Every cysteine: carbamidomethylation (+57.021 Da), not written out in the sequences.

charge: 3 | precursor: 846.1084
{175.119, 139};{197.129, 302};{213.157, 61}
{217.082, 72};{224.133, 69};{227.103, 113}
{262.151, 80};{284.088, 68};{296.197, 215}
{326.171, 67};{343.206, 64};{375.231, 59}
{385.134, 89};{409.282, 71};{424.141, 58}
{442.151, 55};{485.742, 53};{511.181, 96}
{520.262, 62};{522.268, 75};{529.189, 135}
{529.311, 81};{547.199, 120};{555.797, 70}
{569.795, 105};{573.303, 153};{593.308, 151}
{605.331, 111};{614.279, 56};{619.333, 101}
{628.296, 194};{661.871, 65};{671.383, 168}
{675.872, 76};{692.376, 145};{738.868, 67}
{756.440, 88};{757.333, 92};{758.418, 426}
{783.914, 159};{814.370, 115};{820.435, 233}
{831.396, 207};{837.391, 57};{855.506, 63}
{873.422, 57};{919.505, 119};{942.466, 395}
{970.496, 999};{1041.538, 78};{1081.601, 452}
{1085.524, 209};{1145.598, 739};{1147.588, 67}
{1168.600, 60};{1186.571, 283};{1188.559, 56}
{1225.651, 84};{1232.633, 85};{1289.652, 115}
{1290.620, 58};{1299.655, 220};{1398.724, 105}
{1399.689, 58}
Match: LREGGDEGKPVVLTDPDSPAGSALR (prob. 99%)
PTMs: none | Calculated monoisotopic mass: 2535.2929 Da | Precursor mass error: +4.1 ppm | Share of listed intensity explained: 45% | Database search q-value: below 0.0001 | Taxon: Streptomyces peucetius | Measured neutral mass: 2535.303 Da | Order taken from the database: L1-G8, P16-D17, P19-L24
Interpreted peaks:
{175.119, 139} = y1;{197.129, 302} = PV internal;{213.157, 61} = ?
{217.082, 72} = TD internal;{224.133, 69} = ?;{227.103, 113} = ?
{262.151, 80} = ?;{284.088, 68} = ?;{296.197, 215} = PVV internal
{326.171, 67} = ?;{343.206, 64} = ?;{375.231, 59} = ?
{385.134, 89} = ?;{409.282, 71} = PVVL internal;{424.141, 58} = ?
{442.151, 55} = ?;{485.742, 53} = ?;{511.181, 96} = ?
{520.262, 62} = b10(2+);{522.268, 75} = ?;{529.189, 135} = ?
{529.311, 81} = ?;{547.199, 120} = ?;{555.797, 70} = ?
{569.795, 105} = b11(2+);{573.303, 153} = ?;{593.308, 151} = ?
{605.331, 111} = ?;{614.279, 56} = ?;{619.333, 101} = b12(2+)
{628.296, 194} = ?;{661.871, 65} = ?;{671.383, 168} = y7
{675.872, 76} = b13(2+);{692.376, 145} = ?;{738.868, 67} = ?
{756.440, 88} = ?;{757.333, 92} = ?;{758.418, 426} = y8
{783.914, 159} = b15(2+);{814.370, 115} = b8;{820.435, 233} = ?
{831.396, 207} = ?;{837.391, 57} = ?;{855.506, 63} = ?
{873.422, 57} = ?;{919.505, 119} = ?;{942.466, 395} = b9
{970.496, 999} = y10;{1041.538, 78} = ?;{1081.601, 452} = ?
{1085.524, 209} = y11;{1145.598, 739} = ?;{1147.588, 67} = ?
{1168.600, 60} = ?;{1186.571, 283} = y12;{1188.559, 56} = ?
{1225.651, 84} = ?;{1232.633, 85} = ?;{1289.652, 115} = ?
{1290.620, 58} = ?;{1299.655, 220} = y13;{1398.724, 105} = y14
{1399.689, 58} = ?
Probable second peptide in the scan: EGDTGSPEVQVAM[Oxidation]LSR [z=2] - y2 = 262.151 | y4 = 522.268 | b6 = 547.199 | y5 = 593.308 | y6 = 692.376 | y7 = 820.435 | y8 = 919.505 | y10 = 1145.598 | y11 = 1232.633 | y12 = 1289.652

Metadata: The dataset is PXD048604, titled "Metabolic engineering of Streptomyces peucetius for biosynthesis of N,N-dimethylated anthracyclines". Source species: Streptomyces peucetius subsp. caesius. Protease used: trypsin. Mass spectrometer: Q Exactive HF. Fragmentation method: HCD.